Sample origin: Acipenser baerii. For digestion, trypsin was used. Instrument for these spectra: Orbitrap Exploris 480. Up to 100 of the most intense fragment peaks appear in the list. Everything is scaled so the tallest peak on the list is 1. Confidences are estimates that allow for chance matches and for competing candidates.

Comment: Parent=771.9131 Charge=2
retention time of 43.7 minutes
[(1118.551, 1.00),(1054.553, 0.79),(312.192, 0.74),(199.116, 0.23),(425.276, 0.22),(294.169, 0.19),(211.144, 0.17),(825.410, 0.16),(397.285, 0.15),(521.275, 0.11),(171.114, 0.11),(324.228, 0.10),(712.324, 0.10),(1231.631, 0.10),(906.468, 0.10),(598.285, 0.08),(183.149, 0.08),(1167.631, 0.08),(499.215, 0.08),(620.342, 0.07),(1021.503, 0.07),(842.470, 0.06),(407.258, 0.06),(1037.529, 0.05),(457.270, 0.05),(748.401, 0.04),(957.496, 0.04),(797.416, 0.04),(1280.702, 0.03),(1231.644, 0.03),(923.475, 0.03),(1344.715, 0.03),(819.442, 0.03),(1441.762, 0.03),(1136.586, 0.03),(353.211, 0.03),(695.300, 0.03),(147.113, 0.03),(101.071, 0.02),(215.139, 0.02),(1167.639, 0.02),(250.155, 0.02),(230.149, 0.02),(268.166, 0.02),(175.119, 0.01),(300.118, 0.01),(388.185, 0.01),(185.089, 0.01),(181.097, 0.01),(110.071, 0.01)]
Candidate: TPLLPDSAQVNIM(ox)K 0.50 / TPILPDSAQVNIM(ox)K 0.50
Measured neutral mass: 1541.812 Da
Assigned peaks, taking the likeliest candidate: 101.071 -> immonium Q, 147.113 -> y1, 171.114 -> a2, 181.097 -> b2-H2O, 183.149 -> int(PL-CO), 211.144 -> int(PL), 230.149 -> y2-CH4SO, 300.118 -> int(PDS), 312.192 -> b3, 324.228 -> int(PLL), 425.276 -> b4, 499.215 -> int(PDSAQ), 521.275 -> y4, 598.285 -> int(PDSAQV), 620.342 -> y5, 748.401 -> y6, 819.442 -> y7, 842.470 -> y8-CH4SO, 906.468 -> y8, 923.475 -> b9, 957.496 -> y9-CH4SO, 1021.503 -> y9, 1054.553 -> y10-CH4SO, 1118.551 -> y10, 1136.586 -> b11, 1167.631 -> y11-CH4SO, 1231.631 -> y11, 1344.715 -> y12, 1441.762 -> y13